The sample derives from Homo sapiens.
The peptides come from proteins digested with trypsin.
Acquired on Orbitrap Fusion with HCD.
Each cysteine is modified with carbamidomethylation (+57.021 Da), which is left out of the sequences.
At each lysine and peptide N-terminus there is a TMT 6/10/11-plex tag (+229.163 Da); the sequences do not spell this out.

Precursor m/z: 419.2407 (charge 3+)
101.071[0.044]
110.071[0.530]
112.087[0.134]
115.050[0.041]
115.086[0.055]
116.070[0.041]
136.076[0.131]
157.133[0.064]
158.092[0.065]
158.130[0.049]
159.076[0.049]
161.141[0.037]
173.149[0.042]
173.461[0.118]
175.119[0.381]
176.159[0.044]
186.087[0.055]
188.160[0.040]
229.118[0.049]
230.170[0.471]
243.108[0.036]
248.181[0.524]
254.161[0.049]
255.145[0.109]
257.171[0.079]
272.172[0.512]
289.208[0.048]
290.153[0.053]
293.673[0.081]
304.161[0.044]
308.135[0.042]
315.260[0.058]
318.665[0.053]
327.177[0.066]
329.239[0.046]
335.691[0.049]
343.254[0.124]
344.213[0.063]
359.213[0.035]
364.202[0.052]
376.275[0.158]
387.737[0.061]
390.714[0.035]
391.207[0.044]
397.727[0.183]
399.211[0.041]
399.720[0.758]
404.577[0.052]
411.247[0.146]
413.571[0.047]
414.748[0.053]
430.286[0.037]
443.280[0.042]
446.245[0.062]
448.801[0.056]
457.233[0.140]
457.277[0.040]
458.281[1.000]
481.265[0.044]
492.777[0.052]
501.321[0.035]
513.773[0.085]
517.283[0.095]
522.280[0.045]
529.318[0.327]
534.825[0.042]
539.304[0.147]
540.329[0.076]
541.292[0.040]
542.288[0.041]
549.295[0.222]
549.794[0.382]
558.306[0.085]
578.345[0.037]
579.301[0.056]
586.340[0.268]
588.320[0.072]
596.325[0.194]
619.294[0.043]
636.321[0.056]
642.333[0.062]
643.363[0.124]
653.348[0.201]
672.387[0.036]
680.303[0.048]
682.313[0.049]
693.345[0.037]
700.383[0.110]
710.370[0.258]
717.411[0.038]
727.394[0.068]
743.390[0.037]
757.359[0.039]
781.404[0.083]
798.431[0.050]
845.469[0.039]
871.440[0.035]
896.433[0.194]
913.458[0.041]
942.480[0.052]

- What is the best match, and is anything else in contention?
  1) LDAGGGQRPR (prob. 0.99)

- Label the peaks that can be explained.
  imm(Q) = 101.07; imm(R-NH3) = 112.09; internal GG = 115.05; y1-NH3 = 158.09; y1 = 175.12; internal GQ = 186.09; tag ion = 230.17; internal GGQ = 243.11; y2-H2O = 254.16; y2-NH3 = 255.15; y2 = 272.17; a1 = 315.26; y6-NH3++ = 327.18; y6++ = 335.69; b1 = 343.25; y7++ = 364.20; y8-NH3++ = 391.21; internal GGQR = 399.21; y8++ = 399.72; y3-NH3 = 411.25; a2 = 430.29; y9++ = 457.23; b2 = 458.28; b8++ = 492.78; a3 = 501.32; b3 = 529.32; y4-NH3 = 539.30; b4 = 586.34; y5-NH3 = 596.33; b5 = 643.36; y6-NH3 = 653.35; a6 = 672.39; b6 = 700.38; y7-NH3 = 710.37; y7 = 727.39; y8-NH3 = 781.40; y8 = 798.43; y9-NH3 = 896.43; y9 = 913.46

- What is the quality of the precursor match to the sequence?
  Using the theoretical m/z of 419.2405, one obtains an error of +0.6 ppm.

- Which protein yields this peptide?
  2-aminoethanethiol dioxygenase (ADO, Q96SZ5), residues 136 to 145.

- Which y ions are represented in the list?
  y1, y2, y6, y7, y8 and y9.